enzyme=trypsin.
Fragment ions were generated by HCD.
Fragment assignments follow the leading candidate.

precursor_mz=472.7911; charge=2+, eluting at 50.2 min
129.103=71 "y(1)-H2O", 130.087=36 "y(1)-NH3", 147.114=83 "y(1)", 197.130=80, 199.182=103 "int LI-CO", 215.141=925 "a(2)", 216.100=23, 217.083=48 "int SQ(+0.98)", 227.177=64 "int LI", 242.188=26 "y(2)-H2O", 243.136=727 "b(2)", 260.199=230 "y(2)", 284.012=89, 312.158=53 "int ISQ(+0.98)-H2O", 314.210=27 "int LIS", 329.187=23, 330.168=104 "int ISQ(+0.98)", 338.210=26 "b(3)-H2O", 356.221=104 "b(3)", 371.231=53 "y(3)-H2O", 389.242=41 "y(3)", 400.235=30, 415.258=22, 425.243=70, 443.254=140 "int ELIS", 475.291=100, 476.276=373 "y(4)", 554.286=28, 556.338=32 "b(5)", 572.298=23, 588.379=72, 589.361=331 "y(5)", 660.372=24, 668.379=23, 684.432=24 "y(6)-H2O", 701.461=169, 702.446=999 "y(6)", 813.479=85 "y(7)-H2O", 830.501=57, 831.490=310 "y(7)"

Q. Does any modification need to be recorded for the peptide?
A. Yes. What should be reported: deamidation on Q6.

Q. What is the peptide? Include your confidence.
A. LELISQ(+0.98)LK
How sure: 98%
Alternatives: n/a

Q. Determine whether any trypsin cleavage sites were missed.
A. Missed sites: 0.

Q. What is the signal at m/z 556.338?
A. The ion at m/z 556.338 is b(5), corresponding to the first 5 residues (LELIS), charge 1+.

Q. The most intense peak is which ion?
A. For m/z 702.446, the assignment is y(6): the last 6 residues (LISQLK), charge 1+.

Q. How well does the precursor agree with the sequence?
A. Calc. m/z 472.7868, error +9.1 ppm.